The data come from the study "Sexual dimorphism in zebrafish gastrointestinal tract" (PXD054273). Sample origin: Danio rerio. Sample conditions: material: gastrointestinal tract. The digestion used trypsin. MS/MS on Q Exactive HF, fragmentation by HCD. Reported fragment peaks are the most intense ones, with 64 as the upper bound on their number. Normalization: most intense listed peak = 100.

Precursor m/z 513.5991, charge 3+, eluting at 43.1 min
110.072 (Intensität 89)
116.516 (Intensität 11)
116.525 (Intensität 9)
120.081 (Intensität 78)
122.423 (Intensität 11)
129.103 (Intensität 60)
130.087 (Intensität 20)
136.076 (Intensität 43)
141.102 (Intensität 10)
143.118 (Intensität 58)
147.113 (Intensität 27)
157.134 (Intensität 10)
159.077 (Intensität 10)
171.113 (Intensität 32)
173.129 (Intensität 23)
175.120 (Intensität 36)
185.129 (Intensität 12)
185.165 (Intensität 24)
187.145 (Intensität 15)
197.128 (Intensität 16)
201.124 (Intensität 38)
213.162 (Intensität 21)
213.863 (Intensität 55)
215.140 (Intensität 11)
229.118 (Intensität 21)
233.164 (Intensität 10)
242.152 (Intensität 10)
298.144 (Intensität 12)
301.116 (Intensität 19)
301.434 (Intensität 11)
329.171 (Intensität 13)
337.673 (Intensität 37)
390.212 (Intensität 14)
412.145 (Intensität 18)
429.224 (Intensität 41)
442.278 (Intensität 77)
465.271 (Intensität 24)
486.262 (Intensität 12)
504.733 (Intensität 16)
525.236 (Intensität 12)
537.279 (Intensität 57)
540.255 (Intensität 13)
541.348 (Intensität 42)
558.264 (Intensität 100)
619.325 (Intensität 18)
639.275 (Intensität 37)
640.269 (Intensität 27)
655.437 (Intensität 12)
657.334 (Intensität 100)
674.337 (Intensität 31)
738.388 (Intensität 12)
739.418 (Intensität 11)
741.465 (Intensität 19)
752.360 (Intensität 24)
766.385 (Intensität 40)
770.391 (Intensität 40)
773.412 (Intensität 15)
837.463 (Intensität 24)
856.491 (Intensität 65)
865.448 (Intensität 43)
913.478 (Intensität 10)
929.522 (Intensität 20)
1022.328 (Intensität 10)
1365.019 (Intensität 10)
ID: IRDYAFVHFSQR
Conf.: very strong, 99%
Calculated mass: 1537.7790 Da
Share of listed intensity explained: 29%
Cleavages seen: 6 of 11
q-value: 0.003
Taxon: Danio rerio
Order taken from the database: I1-A5, S10-Q11
Fragment ions:
| m/z | ion |
|---|---|
| 110.072 | Imm-H |
| 120.081 | Imm-F |
| 136.076 | Imm-Y |
| 175.120 | y1 |
| 337.673 | y5^2 |
| 390.212 | y3 |
| 537.279 | y4 |
| 619.325 | b5 |
| 674.337 | y5 |
| 766.385 | b6 |
| 773.412 | y6 |
| 837.463 | a7 |
| 865.448 | b7 |